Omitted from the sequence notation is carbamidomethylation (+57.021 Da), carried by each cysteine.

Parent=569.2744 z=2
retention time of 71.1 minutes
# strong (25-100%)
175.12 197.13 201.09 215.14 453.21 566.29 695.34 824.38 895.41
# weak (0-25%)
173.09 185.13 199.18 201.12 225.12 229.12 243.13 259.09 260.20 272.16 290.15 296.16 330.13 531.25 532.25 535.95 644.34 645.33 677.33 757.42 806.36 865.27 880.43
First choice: EIAEEIYDR
How sure: near certain, 99%
Calculated monoisotopic mass: 1136.5350 Da; Precursor error: -0.6 ppm; Cleavages seen: 7 of 8; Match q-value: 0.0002; Species: Aquifex aeolicus; Measured neutral mass: 1136.534 Da
Assigned peaks: y1 175.12 | y2 290.15 | y3 453.21 | y4 566.29 | y5 695.34 | y6 824.38 | y7 895.41 | b2 243.13 | y5-H2O 677.33 | y6-H2O 806.36 | b2-H2O 225.12 | b3-H2O 296.16 | a2 215.14 | internal AE-CO 173.09 | internal IA 185.13 | internal AE 201.09 | internal EE 259.09 | internal AEE 330.13

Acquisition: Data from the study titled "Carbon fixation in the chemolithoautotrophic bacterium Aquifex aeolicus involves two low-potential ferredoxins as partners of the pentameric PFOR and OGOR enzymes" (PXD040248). Sample from Aquifex aeolicus. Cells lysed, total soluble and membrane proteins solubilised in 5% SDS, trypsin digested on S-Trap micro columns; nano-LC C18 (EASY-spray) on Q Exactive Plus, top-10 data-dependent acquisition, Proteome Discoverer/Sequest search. Recorded for this sample: strain: VF5; material: cells; medium: SME mineral medium with H2/CO2 and thiosulfate; time: late exponential phase; extract: soluble fraction. Protease used: trypsin. Precursor fragmentation: HCD.